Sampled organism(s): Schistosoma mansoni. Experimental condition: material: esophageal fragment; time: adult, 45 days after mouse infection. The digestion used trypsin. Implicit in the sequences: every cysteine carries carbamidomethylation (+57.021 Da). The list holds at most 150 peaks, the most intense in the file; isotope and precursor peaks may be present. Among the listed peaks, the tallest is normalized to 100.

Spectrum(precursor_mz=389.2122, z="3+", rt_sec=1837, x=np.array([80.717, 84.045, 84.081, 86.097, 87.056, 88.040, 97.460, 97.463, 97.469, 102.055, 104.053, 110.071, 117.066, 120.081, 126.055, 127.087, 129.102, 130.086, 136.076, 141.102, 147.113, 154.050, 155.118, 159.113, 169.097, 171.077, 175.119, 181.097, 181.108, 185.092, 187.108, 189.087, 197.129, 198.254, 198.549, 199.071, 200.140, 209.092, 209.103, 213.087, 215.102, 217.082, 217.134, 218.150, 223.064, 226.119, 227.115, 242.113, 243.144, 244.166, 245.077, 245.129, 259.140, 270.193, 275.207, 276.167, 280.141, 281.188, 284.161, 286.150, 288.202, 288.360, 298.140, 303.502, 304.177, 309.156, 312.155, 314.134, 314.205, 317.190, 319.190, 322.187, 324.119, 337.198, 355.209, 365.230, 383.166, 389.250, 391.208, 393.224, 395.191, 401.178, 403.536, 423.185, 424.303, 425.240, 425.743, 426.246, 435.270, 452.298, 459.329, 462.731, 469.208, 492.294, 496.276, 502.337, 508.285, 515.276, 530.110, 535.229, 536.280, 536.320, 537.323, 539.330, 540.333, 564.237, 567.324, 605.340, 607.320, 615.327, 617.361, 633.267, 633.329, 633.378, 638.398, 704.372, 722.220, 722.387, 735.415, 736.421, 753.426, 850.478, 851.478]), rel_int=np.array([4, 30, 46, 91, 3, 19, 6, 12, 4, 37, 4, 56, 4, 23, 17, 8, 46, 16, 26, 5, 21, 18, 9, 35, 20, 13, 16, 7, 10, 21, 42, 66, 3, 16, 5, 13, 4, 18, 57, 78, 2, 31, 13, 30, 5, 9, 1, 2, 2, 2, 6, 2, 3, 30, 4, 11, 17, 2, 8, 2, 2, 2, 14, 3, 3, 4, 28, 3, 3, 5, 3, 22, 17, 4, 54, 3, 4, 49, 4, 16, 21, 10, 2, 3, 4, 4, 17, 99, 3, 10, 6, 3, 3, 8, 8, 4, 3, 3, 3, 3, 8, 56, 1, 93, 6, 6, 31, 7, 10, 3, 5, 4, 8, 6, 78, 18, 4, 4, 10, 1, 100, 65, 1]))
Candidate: VSEPDVLAHAK
Match probability: 0.99
Chemical formula: C51H84N14O17
Mass error: +0.8 ppm
Matched intensity: 68%
Cleavages seen: 9 of 10
Measured neutral mass: 1164.615 Da
Interpreted peaks:
m/z 84.045: Imm-E-H2O
m/z 84.081: Imm-K-NH3
m/z 86.097: Imm-L/I
m/z 88.040: Imm-D
m/z 102.055: Imm-E
m/z 110.071: Imm-H
m/z 129.102: y1-H2O
m/z 130.086: y1-NH3
m/z 147.113: y1
m/z 159.113: a2
m/z 169.097: b2-H2O
m/z 181.108: internal AH-CO
m/z 185.092: internal PD-CO
m/z 187.108: b2
m/z 189.087: internal SE-CO
m/z 199.071: internal SE-H2O
m/z 200.140: y2-H2O
m/z 209.103: internal AH
m/z 213.087: internal PD
m/z 215.102: internal DV
m/z 217.082: internal SE
m/z 218.150: y2
m/z 280.141: internal AHA
m/z 298.140: b3-H2O
m/z 312.155: internal PDV
m/z 314.134: internal SEP
m/z 322.187: internal LAH
m/z 337.198: y3-H2O
m/z 355.209: y3
m/z 393.224: internal LAHA
m/z 395.191: b4-H2O
m/z 425.240: internal PDVL
m/z 425.743: y8^2
m/z 426.246: y4
m/z 496.276: internal PDVLA
m/z 539.330: y5
m/z 540.333: y5 13C
m/z 638.398: y6
m/z 735.415: y7-H2O
m/z 736.421: y7-H2O 13C
m/z 753.426: y7
m/z 850.478: y8
m/z 851.478: y8 13C